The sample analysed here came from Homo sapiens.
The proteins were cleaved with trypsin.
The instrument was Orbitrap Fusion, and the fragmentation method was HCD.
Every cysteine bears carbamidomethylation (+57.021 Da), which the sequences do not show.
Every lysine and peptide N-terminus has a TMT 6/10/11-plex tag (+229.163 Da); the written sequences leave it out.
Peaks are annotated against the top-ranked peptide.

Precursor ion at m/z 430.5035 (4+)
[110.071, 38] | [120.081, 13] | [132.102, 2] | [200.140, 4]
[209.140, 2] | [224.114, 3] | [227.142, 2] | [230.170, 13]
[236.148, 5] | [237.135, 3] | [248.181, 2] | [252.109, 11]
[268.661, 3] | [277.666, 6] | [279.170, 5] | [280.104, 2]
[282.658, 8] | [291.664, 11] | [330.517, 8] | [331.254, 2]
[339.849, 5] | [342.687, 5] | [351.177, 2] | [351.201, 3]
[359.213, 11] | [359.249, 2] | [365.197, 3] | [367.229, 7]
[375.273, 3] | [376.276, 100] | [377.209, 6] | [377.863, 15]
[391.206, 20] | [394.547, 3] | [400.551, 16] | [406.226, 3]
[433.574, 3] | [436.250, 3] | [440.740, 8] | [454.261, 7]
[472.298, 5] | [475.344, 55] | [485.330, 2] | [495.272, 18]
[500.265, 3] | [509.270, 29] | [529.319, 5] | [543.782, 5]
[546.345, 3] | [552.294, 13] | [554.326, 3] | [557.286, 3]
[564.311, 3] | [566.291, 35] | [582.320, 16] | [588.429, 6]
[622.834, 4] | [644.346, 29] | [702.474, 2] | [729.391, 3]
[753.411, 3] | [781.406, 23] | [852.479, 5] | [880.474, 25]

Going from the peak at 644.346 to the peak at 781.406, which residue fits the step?
The two peaks differ by 137.060; this matches histidine (H), residue mass 137.059.

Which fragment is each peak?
{"110.071": "Imm-H", "209.140": "HV-CO internal", "224.114": "HN-CO internal", "230.170": "cleaved tag", "237.135": "HV internal", "252.109": "HN internal", "339.849": "b7^3+", "351.177": "VHN internal", "359.213": "b1", "359.249": "y1-NH3", "376.276": "y1", "377.863": "b8^3+", "391.206": "b5^2+", "440.740": "b6^2+", "472.298": "b2", "475.344": "y2", "500.265": "b7-H2O^2+", "509.270": "b7^2+", "529.319": "b3", "557.286": "b8-H2O^2+", "566.291": "b8^2+", "588.429": "y3", "622.834": "b9^2+", "644.346": "b4", "702.474": "y4", "753.411": "a5", "781.406": "b5", "852.479": "a6", "880.474": "b6"}

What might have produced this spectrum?
ELGDHVHNLVK (99%)

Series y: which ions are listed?
y1, y2, y3 and y4.

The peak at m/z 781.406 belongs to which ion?
Ion b5 is the peak at m/z 781.406: the first 5 residues (ELGDH), charge 1+.

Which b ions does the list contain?
b1, b2, b3, b4, b5, b6, b7, b8 and b9.